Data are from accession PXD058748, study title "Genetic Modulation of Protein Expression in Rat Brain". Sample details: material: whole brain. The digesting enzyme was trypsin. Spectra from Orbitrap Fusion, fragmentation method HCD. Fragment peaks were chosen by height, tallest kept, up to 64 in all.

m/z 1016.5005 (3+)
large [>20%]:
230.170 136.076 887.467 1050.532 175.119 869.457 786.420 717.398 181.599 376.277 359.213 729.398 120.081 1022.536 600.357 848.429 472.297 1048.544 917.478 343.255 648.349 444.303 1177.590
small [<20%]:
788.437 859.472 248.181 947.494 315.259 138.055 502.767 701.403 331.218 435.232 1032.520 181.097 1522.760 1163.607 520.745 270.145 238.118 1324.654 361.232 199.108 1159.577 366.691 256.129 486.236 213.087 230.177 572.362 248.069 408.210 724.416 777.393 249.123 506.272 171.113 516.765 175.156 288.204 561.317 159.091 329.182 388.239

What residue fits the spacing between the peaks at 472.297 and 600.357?
Gap 128.060: glutamine (Q), residue mass 128.059.

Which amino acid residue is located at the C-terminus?
R = arginine.

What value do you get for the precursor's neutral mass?
From (m/z − 1.00728) × 3 we get 3046.480 Da.

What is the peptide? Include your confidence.
[TMT6plex]-ELQEGTYIM[Oxidation]SAGPTFETVAESC[Carbamidomethyl]LLR (prob. 99%)

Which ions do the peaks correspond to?
230.170 tag ion, 136.076 imm. Y, 887.467 b6, 1050.532 b7, 175.119 y1, 869.457 b6-H2O, 786.420 b5, 359.213 b1, 729.398 b4, 120.081 imm. F, 1022.536 a7, 600.357 b3, 848.429 y7, 472.297 b2, 1048.544 y9, 648.349 y5, 444.303 a2, 1177.590 y10, 859.472 a6, 947.494 y8, 701.403 a4, 331.218 a1, 1032.520 b7-H2O, 181.097 int PT-H2O, 1522.760 y13, 1163.607 b8, 238.118 int GPT-H2O, 1324.654 y11, 199.108 int PT, 1159.577 y10-H2O, 256.129 int GPT, 572.362 a3, 248.069 int SC[Carbamidomethyl], 777.393 y6, 249.123 int TF, 171.113 int VA, 288.204 y2, 561.317 y4